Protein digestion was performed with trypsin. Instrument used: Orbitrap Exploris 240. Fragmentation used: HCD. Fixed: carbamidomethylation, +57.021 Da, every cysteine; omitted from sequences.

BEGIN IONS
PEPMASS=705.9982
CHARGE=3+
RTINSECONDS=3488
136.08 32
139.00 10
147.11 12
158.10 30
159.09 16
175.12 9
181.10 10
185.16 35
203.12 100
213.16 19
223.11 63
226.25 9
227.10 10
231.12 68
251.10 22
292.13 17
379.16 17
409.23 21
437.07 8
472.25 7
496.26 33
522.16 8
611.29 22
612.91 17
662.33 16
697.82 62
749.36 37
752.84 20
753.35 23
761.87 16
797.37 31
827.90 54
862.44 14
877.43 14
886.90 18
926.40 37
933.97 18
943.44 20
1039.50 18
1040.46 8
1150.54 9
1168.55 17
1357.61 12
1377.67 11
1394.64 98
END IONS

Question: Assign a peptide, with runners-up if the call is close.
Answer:
1) MVLSYQPEELEWDSPHR (almost certain, 99%)

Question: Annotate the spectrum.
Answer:
- 175.12: y1
- 409.23: y3
- 496.26: y4
- 611.29: y5
- 797.37: y6
- 926.40: y7
- 1039.50: y8
- 1168.55: y9
- 1394.64: y11
- 697.82: y11²⁺
- 886.90: y14²⁺
- 943.44: y15²⁺
- 231.12: b2
- 1150.54: y9-H2O
- 752.84: y12-H2O²⁺
- 753.35: y12-NH3²⁺
- 203.12: a2
- 185.16: int(VL-CO)
- 213.16: int(VL)
- 223.11: int(SY-CO)
- 227.10: int(PE)
- 251.10: int(SY)
- 292.13: int(YQ)
- 379.16: int(SYQ)
- 136.08: imm(Y)
- 159.09: imm(W)

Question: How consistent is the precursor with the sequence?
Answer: Calculated m/z 705.9983 implies an error of -0.2 ppm.